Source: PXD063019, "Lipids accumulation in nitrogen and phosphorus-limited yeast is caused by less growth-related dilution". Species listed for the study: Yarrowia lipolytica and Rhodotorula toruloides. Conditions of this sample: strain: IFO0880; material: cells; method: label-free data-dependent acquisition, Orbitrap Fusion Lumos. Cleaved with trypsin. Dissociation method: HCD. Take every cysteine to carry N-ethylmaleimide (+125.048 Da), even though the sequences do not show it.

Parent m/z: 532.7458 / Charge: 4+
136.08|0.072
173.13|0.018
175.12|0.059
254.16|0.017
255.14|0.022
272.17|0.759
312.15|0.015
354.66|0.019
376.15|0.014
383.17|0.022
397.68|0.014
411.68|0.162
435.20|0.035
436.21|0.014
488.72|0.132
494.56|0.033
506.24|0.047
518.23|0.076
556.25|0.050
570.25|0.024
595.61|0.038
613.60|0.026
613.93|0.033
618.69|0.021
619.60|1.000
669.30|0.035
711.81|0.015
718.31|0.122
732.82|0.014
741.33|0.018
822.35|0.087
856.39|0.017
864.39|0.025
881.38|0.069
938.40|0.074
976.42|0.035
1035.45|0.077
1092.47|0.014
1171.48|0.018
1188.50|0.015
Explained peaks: none made
Ranking: no confident match